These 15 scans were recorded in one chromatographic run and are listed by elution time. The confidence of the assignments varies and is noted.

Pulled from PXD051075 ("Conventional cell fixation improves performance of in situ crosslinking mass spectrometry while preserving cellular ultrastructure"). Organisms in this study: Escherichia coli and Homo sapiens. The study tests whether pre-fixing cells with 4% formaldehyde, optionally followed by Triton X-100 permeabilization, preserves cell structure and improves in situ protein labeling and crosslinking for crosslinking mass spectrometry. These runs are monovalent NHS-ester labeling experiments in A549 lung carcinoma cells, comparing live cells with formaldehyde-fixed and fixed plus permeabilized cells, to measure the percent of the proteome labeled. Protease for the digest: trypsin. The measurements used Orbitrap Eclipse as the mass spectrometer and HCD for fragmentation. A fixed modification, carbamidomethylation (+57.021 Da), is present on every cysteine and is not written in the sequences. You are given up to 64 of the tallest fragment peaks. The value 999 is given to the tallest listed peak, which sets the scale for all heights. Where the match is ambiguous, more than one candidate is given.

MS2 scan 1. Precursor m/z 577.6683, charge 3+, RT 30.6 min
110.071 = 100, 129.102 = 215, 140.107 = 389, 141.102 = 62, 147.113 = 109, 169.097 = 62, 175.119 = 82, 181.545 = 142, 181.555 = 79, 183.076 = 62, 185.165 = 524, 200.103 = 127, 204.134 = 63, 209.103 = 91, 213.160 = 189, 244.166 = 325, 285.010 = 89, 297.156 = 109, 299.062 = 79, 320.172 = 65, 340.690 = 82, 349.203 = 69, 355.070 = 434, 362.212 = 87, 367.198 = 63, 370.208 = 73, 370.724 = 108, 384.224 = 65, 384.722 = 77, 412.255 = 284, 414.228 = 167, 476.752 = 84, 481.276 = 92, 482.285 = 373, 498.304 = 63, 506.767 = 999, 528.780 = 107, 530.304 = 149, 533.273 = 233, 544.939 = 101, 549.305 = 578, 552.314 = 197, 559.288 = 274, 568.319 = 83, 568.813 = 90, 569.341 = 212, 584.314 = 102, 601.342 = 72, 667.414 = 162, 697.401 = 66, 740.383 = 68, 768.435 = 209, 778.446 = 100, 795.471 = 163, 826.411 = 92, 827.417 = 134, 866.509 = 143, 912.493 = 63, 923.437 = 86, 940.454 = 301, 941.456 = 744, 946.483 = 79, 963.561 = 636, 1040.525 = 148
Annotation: no assignments
Candidate: no reliable match

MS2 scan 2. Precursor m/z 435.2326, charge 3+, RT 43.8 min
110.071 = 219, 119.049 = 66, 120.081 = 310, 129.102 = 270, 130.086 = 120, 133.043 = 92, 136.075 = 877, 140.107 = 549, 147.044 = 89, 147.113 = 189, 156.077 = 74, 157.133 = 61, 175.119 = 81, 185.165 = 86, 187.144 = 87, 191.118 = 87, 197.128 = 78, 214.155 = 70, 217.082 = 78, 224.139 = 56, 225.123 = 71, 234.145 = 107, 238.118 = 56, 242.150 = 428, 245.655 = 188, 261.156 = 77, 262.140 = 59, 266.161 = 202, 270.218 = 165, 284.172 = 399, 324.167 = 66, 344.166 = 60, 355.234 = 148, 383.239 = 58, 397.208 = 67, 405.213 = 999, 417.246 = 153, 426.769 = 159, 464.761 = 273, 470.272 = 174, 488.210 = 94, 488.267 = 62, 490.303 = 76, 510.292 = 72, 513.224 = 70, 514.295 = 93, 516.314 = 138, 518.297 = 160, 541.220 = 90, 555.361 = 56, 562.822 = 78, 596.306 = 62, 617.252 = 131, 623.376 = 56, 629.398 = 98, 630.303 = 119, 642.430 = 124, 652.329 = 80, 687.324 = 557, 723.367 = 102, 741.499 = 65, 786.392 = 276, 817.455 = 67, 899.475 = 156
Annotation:
- 405.213: b3
- 136.075: Imm-Y
- 687.324: y6
- 242.150: int. GK[+56.0262]
- 284.172: y2
- 786.392: y7
- 129.102: y1-18
- 110.071: Imm-H
- 266.161: y2-18
- 147.113: y1
- 470.272: y4
- 518.297: b4
- 899.475: y8
- 355.234: int. GK[+56.0262]I
- 130.086: y1-17
- 630.303: y5
- 133.043: Imm-C(cam)
- 490.303: a4
- 214.155: int. GK[+56.0262]-28
- 324.167: int. SVH
- 344.166: y6^2
- 383.239: y3
Candidate: YGK[+56.0262]IVGCSVHK
Reliability: good, 85%
PTMs: propionylation on K3
Precursor error: +0.4 ppm
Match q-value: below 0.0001
Residues the ladder does not order: Y1-K3

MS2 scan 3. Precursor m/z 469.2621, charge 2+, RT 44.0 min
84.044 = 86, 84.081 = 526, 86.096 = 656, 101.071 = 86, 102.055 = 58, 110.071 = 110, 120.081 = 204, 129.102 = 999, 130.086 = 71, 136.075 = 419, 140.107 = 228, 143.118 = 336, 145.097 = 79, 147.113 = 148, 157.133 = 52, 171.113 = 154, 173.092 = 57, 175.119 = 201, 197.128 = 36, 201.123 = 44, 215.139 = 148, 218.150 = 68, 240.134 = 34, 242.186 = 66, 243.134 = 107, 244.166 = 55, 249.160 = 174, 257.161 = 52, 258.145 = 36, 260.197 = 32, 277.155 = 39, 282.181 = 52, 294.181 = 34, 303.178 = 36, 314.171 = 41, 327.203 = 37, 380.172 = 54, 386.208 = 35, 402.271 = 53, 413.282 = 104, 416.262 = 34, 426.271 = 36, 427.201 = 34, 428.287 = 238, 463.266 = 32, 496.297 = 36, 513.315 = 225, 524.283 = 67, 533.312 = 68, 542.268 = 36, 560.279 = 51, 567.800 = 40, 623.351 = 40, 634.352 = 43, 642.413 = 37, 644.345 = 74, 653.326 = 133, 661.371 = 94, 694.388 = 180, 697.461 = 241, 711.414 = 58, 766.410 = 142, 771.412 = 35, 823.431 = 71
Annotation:
- 129.102: y1-18
- 86.096: Imm-L/I
- 84.081: Imm-K-17
- 136.075: Imm-Y
- 249.160: a2
- 147.113: y1
- 661.371: y5
- 84.044: Imm-Q-17
- 101.071: Imm-Q
- 644.345: y5-17
- 130.086: y1-17
- 218.150: y2
- 533.312: y4
- 402.271: y3
- 201.123: y2-17
- 277.155: b2
Candidate: YLQMK[+56.0262]AK
Reliability: fair, 75%

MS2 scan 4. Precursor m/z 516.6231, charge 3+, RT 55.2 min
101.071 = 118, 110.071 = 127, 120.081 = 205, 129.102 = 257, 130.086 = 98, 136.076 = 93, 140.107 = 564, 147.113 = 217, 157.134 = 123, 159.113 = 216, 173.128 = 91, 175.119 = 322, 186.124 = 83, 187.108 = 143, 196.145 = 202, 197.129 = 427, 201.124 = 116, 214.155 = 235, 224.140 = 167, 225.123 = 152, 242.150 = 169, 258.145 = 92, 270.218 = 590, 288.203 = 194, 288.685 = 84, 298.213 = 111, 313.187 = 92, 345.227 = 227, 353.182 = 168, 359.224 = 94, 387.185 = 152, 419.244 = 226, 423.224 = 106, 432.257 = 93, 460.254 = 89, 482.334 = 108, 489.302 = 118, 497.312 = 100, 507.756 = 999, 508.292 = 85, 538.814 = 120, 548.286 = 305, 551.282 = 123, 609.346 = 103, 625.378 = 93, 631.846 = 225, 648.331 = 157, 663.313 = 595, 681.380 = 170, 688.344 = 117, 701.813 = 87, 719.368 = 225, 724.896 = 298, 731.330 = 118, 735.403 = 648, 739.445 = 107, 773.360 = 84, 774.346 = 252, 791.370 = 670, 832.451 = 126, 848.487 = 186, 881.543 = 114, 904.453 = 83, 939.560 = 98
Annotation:
- 724.896: y13^2
- 129.102: y1-18
- 631.846: y11^2
- 147.113: y1
- 159.113: a2
- 681.380: y12^2
- 187.108: b2
- 110.071: Imm-H
- 538.814: y9^2
- 489.302: y4
- 201.124: y2-17
- 739.445: y6
- 939.560: y8
- 130.086: y1-17
Candidate: VSVADHSLHLSK[+56.0262]AK
Reliability: good, 85%
PTMs: propionylation on K12
Precursor error: +0.5 ppm
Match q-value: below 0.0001
Residues the ladder does not order: A4-D5, S7-L8, H9-L10, S11-A13

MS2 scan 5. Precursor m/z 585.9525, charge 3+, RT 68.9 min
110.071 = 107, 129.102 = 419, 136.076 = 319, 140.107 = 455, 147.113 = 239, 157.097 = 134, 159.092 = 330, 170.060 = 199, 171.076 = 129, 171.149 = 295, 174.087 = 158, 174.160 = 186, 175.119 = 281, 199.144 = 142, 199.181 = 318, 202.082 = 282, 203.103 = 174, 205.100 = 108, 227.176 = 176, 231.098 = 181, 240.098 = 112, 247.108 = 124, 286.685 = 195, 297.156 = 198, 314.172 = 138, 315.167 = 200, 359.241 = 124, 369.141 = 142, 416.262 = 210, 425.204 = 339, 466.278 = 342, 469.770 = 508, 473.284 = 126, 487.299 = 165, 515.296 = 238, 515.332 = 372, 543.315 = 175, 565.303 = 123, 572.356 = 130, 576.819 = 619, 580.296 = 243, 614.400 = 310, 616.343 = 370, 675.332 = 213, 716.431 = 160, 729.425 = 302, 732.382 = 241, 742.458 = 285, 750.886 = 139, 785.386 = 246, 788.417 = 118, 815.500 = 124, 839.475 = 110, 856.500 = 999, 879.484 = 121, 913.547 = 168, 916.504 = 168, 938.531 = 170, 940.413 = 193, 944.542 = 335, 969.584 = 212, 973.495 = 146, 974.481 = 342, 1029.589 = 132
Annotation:
- 159.092: Imm-W
- 175.119: y1
- 785.386: y11^2
- 732.382: y5
- 515.296: y7^2
- 916.504: y6
- 1029.589: y7
- 572.356: y4
- 473.284: y3
- 359.241: y2
- 110.071: Imm-H
Candidate: WCNEHLK[+56.0262]CVNK[+56.0262]R
Reliability: tentative, 40%

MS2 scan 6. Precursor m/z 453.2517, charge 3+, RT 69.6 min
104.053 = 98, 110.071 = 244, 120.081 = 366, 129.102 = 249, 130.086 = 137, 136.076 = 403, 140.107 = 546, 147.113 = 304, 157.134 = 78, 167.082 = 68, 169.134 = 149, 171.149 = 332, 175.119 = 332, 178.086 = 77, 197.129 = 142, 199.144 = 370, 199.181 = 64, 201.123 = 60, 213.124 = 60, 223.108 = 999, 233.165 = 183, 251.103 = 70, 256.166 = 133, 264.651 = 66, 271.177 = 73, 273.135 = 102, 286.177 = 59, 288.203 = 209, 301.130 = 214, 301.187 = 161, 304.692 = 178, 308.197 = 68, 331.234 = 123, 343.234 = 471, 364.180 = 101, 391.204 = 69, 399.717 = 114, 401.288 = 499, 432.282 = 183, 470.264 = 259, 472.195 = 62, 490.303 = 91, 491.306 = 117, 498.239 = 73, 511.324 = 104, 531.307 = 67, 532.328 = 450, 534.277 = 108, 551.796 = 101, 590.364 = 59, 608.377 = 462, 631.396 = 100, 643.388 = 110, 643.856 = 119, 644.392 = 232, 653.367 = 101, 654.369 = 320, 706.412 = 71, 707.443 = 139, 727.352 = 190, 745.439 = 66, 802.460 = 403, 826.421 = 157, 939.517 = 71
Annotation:
- 401.288: y3
- 532.328: y4
- 136.076: Imm-Y
- 802.460: y7
- 175.119: y1
- 470.264: y8^2
- 110.071: Imm-H
- 288.203: y2
- 727.352: b6
- 826.421: b7
- 256.166: b2
- 643.856: y10^2
- 364.180: b6^2
- 551.796: y9^2
- 631.396: y5
- 104.053: Imm-M
- 271.177: y2-17
- 939.517: y8
- 745.439: y6
- 472.195: int. YHGN
Candidate: AK[+56.0262]YHGNVMLLR
Reliability: good, 90%
PTMs: propionylation on K2
Precursor error: -0.3 ppm
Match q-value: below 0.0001
Residues the ladder does not order: none

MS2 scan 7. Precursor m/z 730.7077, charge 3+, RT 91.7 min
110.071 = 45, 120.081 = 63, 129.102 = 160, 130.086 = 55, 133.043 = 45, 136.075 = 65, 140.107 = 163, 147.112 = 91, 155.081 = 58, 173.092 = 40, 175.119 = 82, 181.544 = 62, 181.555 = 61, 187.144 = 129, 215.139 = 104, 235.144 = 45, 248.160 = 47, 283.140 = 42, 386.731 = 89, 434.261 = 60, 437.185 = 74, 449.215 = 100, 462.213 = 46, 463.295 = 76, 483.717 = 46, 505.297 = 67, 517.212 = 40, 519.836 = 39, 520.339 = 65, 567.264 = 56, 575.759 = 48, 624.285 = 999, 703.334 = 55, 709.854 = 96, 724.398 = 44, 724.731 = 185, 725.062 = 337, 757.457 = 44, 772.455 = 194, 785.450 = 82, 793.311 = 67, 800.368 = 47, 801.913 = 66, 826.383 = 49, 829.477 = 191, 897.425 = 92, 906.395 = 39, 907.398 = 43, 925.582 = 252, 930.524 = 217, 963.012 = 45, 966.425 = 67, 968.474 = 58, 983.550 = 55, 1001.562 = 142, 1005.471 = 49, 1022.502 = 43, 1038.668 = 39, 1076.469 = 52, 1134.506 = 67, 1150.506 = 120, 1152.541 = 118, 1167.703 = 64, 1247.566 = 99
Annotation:
- 930.524: y10
- 772.455: y8
- 829.477: y9
- 129.102: y1-18
- 1001.562: y11
- 147.112: y1
- 386.731: y8^2
- 505.297: y5
- 434.261: y4
- 155.081: b2-18
- 130.086: y1-17
- 983.550: y11-18
- 1076.469: b10
- 133.043: Imm-C(cam)
- 1022.502: b21^2
- 283.140: b3-18
- 173.092: b2
Candidate: ATQTGDASK[+56.0262]CLATGPGIASTVK
Reliability: speculative, 35%

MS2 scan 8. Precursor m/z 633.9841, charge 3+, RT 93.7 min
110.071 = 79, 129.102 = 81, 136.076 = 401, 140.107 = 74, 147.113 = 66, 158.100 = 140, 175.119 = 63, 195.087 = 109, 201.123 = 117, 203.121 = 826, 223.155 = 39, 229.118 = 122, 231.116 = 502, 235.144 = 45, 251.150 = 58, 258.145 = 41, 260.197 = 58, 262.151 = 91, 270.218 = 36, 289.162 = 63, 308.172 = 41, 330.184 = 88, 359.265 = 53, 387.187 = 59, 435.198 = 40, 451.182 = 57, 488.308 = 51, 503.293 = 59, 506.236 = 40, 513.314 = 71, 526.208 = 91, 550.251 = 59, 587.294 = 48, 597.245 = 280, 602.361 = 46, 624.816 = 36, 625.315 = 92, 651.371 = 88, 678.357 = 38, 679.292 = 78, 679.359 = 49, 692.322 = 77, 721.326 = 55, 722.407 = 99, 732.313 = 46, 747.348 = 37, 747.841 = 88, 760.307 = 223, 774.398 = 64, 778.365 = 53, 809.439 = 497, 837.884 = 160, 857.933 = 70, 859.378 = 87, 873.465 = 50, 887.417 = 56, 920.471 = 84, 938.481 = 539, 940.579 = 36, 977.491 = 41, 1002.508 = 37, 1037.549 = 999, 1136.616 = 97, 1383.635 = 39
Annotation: no assignments
Candidate: unknown

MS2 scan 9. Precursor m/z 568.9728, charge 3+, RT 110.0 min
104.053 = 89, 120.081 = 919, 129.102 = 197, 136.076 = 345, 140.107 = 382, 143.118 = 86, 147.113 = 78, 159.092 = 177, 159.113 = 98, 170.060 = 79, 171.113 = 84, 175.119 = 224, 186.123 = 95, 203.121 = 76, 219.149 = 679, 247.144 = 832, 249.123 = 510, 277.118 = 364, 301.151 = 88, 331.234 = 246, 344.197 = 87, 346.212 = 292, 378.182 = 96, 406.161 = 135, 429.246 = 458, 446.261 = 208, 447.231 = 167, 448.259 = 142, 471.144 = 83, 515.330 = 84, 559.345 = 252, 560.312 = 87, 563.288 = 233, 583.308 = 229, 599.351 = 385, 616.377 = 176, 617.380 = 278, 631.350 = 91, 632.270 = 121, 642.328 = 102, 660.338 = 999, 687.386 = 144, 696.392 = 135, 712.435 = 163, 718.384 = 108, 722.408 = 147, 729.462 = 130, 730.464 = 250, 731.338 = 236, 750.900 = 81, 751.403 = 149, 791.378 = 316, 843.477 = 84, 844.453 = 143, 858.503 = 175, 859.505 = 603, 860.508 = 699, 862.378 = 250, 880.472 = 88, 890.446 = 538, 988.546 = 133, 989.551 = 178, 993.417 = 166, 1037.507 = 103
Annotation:
- 136.076: Imm-Y
- 559.345: y4
- 331.234: y2
- 583.308: b5
- 446.261: y3
- 129.102: y1-18
- 722.408: y5
- 696.392: b6
- 880.472: y7
- 171.113: a2
- 147.113: y1
Candidate: TPK[+56.0262]EAIEGTYIDK[+56.0262]K
Reliability: speculative, 35%

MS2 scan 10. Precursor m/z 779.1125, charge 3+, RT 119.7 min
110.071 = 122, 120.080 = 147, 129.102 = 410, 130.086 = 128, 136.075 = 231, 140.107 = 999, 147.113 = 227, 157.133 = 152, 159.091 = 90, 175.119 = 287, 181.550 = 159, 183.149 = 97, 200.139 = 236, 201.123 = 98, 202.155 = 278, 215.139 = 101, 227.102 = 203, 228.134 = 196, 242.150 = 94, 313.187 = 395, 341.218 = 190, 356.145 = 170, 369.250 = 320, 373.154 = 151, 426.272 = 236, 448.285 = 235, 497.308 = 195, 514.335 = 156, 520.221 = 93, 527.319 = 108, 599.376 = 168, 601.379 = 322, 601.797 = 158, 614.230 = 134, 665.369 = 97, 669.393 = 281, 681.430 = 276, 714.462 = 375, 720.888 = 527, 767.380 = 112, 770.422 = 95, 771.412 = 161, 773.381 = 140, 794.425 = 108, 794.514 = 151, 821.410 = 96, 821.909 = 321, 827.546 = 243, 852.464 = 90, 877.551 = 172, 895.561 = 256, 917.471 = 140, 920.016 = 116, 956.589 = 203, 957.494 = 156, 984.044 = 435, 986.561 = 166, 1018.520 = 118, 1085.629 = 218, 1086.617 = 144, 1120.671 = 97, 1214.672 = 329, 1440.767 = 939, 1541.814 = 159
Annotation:
- 129.102: y1-18
- 313.187: b2
- 1214.672: y11
- 669.393: y6
- 426.272: b3
- 136.075: Imm-Y
- 147.113: y1
- 157.133: a1
- 130.086: y1-17
Candidate: K[+56.0262]QLVKPEQ[+0.9840]LPIYTAPPLQSK
Reliability: speculative, 20%
Alternative assignments: K[+56.0262]QLVKPEQLPIYTAPPLQSK via the M+1 peak [speculative, 15%]
The extra dalton could be deamidation or an isotope peak.

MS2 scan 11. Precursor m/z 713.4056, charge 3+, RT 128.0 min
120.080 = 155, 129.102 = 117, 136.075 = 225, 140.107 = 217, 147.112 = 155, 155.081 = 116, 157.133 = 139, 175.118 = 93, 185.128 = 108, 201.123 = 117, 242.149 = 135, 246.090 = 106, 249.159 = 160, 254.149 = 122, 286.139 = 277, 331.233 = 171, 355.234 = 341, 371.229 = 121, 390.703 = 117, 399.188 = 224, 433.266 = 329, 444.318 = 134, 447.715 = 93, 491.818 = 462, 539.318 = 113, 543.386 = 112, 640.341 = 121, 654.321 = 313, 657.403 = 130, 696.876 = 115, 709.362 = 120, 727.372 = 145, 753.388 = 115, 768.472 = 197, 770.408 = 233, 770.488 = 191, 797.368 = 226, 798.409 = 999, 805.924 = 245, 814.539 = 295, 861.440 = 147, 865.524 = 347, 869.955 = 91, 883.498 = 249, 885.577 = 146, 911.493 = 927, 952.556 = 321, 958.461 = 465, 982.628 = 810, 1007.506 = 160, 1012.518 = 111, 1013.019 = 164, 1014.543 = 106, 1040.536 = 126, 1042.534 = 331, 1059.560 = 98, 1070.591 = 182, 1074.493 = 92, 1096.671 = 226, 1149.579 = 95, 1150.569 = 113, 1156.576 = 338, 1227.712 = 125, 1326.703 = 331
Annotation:
- 798.409: b8
- 911.493: b9
- 982.628: y9
- 491.818: y9^2
- 1156.576: b11
- 1042.534: b10
- 654.321: b13-17^2
- 814.539: y7
- 883.498: a9
- 1096.671: y10
- 331.233: y3
- 147.112: y1
- 885.577: y8
- 727.372: b7
- 157.133: int. AI-28
- 444.318: y4
- 1227.712: y11
- 371.229: int. SK[+56.0262]V
- 640.341: b6
- 709.362: b7-18
- 201.123: int. IS
- 129.102: y1-18
- 390.703: b8-18^2
- 539.318: int. PASK[+56.0262]V
- 543.386: y5
- 185.128: int. AI
- 246.090: int. MN
- 1014.543: a10
- 175.118: b3-18^2
Candidate: RPISADSAIMNPASK[+56.0262]VIALK
Reliability: good, 90%
PTMs: propionylation on K15
Precursor error: +1.0 ppm
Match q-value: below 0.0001
Residues the ladder does not order: R1-D6, S14-K15, A18-L19

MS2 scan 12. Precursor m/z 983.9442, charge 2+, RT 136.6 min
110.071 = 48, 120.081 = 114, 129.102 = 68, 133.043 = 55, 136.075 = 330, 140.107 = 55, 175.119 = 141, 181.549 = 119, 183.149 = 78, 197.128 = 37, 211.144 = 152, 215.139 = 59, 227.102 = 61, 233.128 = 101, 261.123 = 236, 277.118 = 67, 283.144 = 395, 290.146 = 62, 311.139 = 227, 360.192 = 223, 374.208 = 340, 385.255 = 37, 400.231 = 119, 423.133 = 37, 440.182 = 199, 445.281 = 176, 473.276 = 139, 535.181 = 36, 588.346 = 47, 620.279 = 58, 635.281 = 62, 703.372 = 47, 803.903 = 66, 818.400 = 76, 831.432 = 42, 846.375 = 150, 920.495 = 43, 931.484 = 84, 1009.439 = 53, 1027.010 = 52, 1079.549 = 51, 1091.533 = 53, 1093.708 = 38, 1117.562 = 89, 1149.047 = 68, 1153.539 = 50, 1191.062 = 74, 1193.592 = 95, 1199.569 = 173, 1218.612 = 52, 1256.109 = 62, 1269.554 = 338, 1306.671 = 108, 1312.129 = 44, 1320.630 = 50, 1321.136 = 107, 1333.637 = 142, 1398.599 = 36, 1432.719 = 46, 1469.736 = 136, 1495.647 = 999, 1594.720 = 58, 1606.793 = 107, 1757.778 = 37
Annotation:
- 1333.637: y11
- 175.119: y1
- 1117.562: y9
- 931.484: y8
- 818.400: y7
- 133.043: Imm-C(cam)
- 1218.612: y10
- 588.346: y5
- 703.372: y6
- 1432.719: y12
- 535.181: b5
Candidate: SACDTVDTWLDDTAK[+56.0262]GR
Reliability: tentative, 40%

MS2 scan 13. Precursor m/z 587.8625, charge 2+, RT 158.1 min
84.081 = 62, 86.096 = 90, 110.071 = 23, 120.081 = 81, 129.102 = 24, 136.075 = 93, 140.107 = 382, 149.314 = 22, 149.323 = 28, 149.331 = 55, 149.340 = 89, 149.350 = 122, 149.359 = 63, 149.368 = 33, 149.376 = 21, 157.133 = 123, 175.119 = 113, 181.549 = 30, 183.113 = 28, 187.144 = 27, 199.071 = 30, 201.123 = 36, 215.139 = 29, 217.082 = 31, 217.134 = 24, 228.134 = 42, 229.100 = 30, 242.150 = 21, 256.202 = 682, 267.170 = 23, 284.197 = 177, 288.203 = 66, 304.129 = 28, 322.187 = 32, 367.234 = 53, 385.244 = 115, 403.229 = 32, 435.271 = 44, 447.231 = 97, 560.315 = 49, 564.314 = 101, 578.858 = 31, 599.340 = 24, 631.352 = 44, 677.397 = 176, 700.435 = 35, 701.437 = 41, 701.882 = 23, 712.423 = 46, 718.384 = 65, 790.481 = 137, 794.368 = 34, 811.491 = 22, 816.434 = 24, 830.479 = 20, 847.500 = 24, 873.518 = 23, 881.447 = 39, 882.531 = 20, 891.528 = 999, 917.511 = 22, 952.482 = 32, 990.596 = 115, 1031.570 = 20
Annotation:
- 891.528: y7
- 256.202: a2
- 284.197: b2
- 677.397: y5
- 790.481: y6
- 157.133: a1
- 990.596: y8
- 385.244: b3
- 175.119: y1
- 564.314: y4
- 86.096: Imm-L/I
- 120.081: Imm-F
- 367.234: b3-18
- 435.271: y3
- 201.123: int. VT
- 322.187: y2
- 578.858: precursor-18^2
- 215.139: int. TI
- 183.113: int. VT-18
- 187.144: int. TI-28
- 267.170: b2-17
- 873.518: y7-18
Candidate: K[+56.0262]VTILELFR
Reliability: good, 90%
PTMs: propionylation on K1
Precursor error: -1.4 ppm
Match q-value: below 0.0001
Residues the ladder does not order: none

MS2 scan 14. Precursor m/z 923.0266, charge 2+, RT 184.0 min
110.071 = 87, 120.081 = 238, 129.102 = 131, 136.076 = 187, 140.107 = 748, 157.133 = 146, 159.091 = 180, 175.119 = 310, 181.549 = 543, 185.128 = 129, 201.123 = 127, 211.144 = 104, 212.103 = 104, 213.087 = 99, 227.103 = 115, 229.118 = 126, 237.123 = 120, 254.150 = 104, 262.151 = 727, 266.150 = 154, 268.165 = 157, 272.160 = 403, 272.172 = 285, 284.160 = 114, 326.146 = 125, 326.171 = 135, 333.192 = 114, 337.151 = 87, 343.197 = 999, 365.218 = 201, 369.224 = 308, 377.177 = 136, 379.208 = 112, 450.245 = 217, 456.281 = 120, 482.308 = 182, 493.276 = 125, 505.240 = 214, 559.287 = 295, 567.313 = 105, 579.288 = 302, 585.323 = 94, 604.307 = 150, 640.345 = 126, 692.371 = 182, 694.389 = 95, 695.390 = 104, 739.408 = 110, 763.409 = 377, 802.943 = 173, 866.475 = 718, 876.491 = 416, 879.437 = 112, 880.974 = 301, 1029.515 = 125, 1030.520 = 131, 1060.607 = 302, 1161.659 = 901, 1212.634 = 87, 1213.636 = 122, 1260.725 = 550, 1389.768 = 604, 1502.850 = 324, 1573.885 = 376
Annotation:
- 343.197: b3
- 1161.659: y10
- 1389.768: y12
- 1260.725: y11
- 876.491: y8
- 272.160: b2
- 763.409: y7
- 1573.885: y14
- 1502.850: y13
- 175.119: y1
- 579.288: y5
- 1060.607: y9
- 120.081: Imm-F
- 450.245: y4
- 692.371: y6
- 157.133: int. AL-28
- 326.171: b3-17
- 185.128: int. AL
- 201.123: int. VT
- 229.118: int. EV
- 456.281: b4
- 379.208: y3
- 567.313: b5-18
- 695.390: y12^2
- 254.150: b2-18
- 585.323: b5
Candidate: SK[+56.0262]ALEVTK[+56.0262]LAIEAGFR
Reliability: good, 90%
PTMs: propionylation on K2 and propionylation on K8
Precursor error: -1.1 ppm
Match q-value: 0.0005
Residues the ladder does not order: S1-K2, G14-F15

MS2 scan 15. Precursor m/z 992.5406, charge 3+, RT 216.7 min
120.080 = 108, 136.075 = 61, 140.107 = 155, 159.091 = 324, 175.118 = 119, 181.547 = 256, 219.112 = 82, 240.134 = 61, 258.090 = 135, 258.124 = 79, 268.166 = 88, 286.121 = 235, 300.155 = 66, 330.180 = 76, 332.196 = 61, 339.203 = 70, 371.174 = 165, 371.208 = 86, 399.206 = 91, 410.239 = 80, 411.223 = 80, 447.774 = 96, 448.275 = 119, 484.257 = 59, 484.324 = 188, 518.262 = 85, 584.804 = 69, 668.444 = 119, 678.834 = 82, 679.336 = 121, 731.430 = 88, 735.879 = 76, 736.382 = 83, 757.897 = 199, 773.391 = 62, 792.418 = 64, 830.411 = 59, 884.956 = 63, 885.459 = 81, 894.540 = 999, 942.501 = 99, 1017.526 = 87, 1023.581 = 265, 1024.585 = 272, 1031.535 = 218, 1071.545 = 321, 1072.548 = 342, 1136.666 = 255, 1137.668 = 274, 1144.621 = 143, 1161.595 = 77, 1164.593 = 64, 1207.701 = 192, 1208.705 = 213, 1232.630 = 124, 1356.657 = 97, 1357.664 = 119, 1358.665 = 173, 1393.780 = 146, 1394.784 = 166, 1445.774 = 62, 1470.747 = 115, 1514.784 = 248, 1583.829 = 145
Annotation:
- 894.540: y7
- 1072.548: b12+i
- 159.091: Imm-W
- 1071.545: b12
- 1137.668: y9+i
- 1024.585: y8+i
- 1023.581: y8
- 1136.666: y9
- 286.121: int. PMG
- 1208.705: y10+i
- 1207.701: y10
- 484.324: y4
- 1358.665: b15+2i
- 1394.784: y11+i
- 1393.780: y11
- 668.444: y5
- 1357.664: b15+i
- 175.118: y1
- 120.080: Imm-F
- 942.501: b11
- 1356.657: b15
- 447.774: y7^2
- 399.206: int. PMGL
- 371.208: int. LWA
- 411.223: int. PEK[+56.0262]
- 410.239: b5
- 339.203: int. PALG
- 300.155: int. GLE
- 240.134: b3
Candidate: APALGGSFAGLEPMGLLWALEPEK[+56.0262]PLVR
Reliability: tentative, 40%